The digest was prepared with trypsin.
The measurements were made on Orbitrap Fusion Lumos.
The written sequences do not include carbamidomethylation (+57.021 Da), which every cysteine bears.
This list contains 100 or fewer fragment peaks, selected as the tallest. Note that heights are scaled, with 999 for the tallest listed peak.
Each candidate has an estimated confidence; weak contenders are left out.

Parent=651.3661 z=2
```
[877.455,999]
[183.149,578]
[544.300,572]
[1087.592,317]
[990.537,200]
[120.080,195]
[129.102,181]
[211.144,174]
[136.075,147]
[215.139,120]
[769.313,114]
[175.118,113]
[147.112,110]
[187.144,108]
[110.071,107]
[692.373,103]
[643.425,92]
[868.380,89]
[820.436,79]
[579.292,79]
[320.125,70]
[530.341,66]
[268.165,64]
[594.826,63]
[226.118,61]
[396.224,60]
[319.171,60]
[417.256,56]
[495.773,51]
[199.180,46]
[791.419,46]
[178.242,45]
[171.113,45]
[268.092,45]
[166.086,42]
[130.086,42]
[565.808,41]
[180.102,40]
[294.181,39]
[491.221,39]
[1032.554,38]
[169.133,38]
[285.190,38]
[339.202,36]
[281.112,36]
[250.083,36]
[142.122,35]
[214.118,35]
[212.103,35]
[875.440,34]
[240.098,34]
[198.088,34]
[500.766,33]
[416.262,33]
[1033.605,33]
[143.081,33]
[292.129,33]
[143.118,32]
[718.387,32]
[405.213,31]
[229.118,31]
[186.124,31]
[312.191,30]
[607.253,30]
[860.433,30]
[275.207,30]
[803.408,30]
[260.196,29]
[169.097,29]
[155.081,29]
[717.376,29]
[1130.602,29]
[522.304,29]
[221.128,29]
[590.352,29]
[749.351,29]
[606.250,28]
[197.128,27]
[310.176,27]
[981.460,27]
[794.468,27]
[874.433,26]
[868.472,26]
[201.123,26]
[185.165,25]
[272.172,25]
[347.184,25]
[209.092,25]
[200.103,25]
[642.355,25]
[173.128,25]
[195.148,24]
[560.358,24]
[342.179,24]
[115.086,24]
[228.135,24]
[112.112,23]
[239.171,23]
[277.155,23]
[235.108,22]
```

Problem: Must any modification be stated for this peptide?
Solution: Yes: dioxidation on M8.

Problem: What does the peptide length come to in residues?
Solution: It contains 12 residues.

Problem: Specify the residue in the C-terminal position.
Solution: Arginine, i.e. R.

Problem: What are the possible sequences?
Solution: LTPIGQLM(diox)AGLR
Probability: 90%
Also possible: none found

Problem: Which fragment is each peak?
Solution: internal-IG-CO (143.118); internal-IG (171.113); y1 (175.118); internal-PI-CO (183.149); a2 (187.144); b2-H2O (197.128); internal-PI (211.144); b2 (215.139); internal-PIG (268.165); b3-H2O (294.181); b3 (312.191); internal-PIGQ (396.224); y4 (416.262); y9++ (495.773); y10++ (544.300); y5 (579.292); y11++ (594.826); precursor-H2O++ (642.355); y6 (692.373); y7-NH3 (803.408); y7 (820.436); y8-NH3 (860.433); y8 (877.455); y9 (990.537); y10 (1087.592)

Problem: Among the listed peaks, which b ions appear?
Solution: b2 and b3.

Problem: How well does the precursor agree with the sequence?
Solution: The error is +0.3 ppm, given a calculated m/z of 651.3659.

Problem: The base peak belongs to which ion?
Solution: What appears at m/z 877.455 is y8, namely the last 8 residues (GQLMAGLR), charge 1+.

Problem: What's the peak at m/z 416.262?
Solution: The peak at m/z 416.262 is the ion y4, which here means the last 4 residues (AGLR), charge 1+.